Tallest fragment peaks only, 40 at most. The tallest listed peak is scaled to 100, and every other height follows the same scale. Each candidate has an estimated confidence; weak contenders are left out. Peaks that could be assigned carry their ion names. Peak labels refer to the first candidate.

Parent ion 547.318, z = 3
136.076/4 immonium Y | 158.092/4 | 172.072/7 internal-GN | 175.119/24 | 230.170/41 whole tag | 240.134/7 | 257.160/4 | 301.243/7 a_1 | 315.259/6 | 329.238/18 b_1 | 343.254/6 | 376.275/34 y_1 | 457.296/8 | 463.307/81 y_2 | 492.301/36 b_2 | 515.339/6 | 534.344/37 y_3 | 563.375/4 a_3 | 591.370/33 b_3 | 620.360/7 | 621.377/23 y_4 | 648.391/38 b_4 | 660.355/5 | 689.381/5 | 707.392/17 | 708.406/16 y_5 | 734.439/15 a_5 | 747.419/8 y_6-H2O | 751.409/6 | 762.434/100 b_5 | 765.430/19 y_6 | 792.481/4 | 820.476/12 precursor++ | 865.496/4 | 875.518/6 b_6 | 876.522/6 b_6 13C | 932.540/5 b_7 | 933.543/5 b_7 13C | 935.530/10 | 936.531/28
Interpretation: (tmt)-VYVGNLGSSASK(tmt) (prob. 0.99)
Modifications: a TMT 6/10/11-plex tag on the N-terminus and a TMT 6/10/11-plex tag on K12
Elemental formula: C67[13C]8H124N16[15N]2O22
Calculated mass: 1638.9347 Da
Matched intensity: 79%
Backbone bonds with an ion: 11 of 11
Precursor neutral mass: 1638.932 Da

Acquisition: Taxon: Drosophila melanogaster. Recorded for this sample: run type: fraction series; strain: w1118; material: thorax (skeletal muscle), male; mixed conditions: age 1 week and 8 weeks; fraction: 6. Proteins were cut into peptides with trypsin. Instrument used: Orbitrap Fusion. Fragmentation used: HCD.